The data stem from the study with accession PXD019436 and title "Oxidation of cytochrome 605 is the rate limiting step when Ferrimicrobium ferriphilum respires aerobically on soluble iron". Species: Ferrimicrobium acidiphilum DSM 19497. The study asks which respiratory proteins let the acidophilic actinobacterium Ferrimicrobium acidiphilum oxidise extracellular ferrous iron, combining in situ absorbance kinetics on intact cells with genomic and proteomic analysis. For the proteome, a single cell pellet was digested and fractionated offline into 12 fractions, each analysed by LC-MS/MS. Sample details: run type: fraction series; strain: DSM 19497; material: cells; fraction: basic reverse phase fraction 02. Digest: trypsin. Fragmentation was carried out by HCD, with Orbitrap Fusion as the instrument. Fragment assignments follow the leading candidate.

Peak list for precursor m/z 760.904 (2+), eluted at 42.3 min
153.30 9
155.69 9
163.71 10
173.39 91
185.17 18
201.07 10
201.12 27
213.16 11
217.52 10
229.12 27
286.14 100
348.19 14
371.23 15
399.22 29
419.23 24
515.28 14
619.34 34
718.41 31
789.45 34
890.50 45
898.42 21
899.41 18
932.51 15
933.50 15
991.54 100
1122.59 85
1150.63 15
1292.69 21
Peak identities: 348.19 = y3, 419.23 = y4, 619.34 = y6, 718.41 = y7, 789.45 = y8, 890.50 = y9, 991.54 = y10, 1122.59 = y11, 1292.69 = y13, 229.12 = b2, 286.14 = b3, 399.22 = b4, 515.28 = y5-NH3, 201.12 = a2, 371.23 = a4
Potential peptides:
#1 DLGLMTTAVSIASNK (99%)
Modified residues: none | Molecular formula: C64H113N17O23S | Monoisotopic mass: 1519.7916 Da | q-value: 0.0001 | From protein: Protoporphyrinogen oxidase (hemY, A0A0D8FXA6) | Taxon: Ferrimicrobium acidiphilum | Precursor neutral mass: 1519.793 Da | Stretches of unproven order: D1-L2, S10-I11, S13-K15